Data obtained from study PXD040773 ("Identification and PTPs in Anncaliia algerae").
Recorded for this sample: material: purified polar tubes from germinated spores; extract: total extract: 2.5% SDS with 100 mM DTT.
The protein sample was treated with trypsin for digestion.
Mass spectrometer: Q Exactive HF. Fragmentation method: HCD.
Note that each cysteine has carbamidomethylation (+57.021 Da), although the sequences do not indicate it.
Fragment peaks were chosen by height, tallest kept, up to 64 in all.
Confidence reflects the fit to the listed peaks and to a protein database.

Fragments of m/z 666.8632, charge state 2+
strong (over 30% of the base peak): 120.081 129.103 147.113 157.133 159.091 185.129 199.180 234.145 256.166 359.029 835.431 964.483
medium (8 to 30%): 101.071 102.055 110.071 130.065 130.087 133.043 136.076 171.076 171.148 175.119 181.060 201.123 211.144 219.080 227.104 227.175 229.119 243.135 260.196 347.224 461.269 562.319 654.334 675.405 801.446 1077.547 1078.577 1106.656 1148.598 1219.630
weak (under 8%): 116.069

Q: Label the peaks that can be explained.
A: y1 (147.113), y2 (234.145), y3 (347.224), y4 (461.269), y5 (562.319), y6 (675.405), y7 (835.431), y8 (964.483), y9 (1077.547), y10 (1148.598), y11 (1219.630), b2 (185.129), b3 (256.166), y1-H2O (129.103), y1-NH3 (130.087), a2 (157.133), internal IS (201.123), internal LE (243.135), E immonium (102.055), C(cam) immonium (133.043)

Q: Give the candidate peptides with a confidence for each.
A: IAALECLTNISK
ID confidence: confident

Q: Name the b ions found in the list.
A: b2 and b3.

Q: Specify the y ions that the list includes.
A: y1, y2, y3, y4, y5, y6, y7, y8, y9, y10 and y11.

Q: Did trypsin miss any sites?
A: None.